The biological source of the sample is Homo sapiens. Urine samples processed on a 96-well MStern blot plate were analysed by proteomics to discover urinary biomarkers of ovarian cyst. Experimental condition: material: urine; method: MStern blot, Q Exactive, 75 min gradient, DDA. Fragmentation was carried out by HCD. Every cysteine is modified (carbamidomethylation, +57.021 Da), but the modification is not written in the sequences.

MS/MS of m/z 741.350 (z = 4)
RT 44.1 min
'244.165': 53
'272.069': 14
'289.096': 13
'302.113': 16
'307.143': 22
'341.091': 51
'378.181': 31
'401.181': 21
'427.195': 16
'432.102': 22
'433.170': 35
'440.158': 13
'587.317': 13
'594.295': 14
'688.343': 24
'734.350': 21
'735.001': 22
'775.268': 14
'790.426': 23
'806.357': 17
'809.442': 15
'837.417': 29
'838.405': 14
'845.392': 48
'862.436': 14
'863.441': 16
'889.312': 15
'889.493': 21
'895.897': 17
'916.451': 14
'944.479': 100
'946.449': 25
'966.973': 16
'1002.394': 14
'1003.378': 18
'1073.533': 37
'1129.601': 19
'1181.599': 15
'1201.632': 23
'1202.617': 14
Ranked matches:
- (+42.01)-YPWPRQCCVMNNLKEPLNLEACK	0.90
Modified residues: acetylation on the N-terminus; Chemical formula: C128H200N36O37S4; Theoretical neutral mass: 2961.3758 Da; Bond coverage: 8 of 22; From protein: Uroplakin-1b (UPK1B, O75841); Location: 184-206; Precursor neutral mass: 2961.371 Da; Residues whose order the peaks leave open: Y1-C7, C8-V9, M10-L13, P16-L17, N18-E20, C22-K23
Identified fragments:
y2: 307.143
y3: 378.181
b6-NH3++: 427.195
y6: 734.350
y14++: 837.417
y8: 944.479
y16++: 966.973
y9: 1073.533
y10: 1201.632